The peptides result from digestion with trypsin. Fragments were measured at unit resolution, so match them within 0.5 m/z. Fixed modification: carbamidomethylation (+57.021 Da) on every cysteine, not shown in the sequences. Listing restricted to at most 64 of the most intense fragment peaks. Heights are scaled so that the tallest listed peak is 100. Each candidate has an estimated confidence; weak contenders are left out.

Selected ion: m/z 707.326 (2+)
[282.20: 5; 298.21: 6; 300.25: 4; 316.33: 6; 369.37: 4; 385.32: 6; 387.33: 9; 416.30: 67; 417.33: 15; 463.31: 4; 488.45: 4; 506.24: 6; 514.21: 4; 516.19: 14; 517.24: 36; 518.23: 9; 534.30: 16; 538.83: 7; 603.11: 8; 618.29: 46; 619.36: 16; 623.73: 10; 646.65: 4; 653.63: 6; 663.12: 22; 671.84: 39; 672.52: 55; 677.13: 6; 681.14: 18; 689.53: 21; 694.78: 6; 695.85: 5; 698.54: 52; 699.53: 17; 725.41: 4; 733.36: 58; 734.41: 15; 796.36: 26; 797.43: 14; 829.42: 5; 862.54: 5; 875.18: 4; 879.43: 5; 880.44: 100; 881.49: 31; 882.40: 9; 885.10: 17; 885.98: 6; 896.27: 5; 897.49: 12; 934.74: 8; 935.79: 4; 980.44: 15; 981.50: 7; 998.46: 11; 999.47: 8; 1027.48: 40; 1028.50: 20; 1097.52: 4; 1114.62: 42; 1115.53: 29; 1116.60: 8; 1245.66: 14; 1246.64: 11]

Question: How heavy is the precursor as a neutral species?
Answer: M = (m/z − 1.00728) × 2 = 1412.637 Da.

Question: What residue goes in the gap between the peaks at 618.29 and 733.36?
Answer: The residue matching the gap of 115.07 is aspartate (D), residue mass 115.03.

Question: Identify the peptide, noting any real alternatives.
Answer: APMSFFDTTPSGR
Assignment confidence: firm, 99%
Lower-ranked matches: -

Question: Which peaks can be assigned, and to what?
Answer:
416.30  y4
517.24  y5 +T
618.29  y6 +T
733.36  y7 +D
880.44  y8 +F
1027.48  y9 +F
514.21  y9(2+)
1114.62  y10 +S
1245.66  y11 +M
671.84  y12(2+) +P
300.25  b3 +APM
387.33  b4 +S
534.30  b5 +F
796.36  b7 +FD
897.49  b8 +T
998.46  b9 +T
862.54  y8-H2O
1097.52  y10-NH3
282.20  b3-H2O
516.19  b5-H2O
879.43  b8-H2O
980.44  b9-H2O
506.24  a5
698.54  parent-H2O(2+)
417.33  y4 iso1
518.23  y5 iso1
619.36  y6 iso1
734.41  y7 iso1
797.43  b7 iso1
881.49  y8 iso1
981.50  b9-H2O iso1
999.47  b9 iso1
1028.50  y9 iso1
1115.53  y10 iso1
1246.64  y11 iso1

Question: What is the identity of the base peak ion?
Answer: m/z 880.44 is due to y8, that is, the last 8 residues (FDTTPSGR), charge 1+.

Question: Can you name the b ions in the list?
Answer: b3, b4, b5, b7, b8 and b9.

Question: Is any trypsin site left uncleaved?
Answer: Count: 0.

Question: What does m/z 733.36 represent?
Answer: The identity of the m/z 733.36 peak is y7: the last 7 residues (DTTPSGR), charge 1+.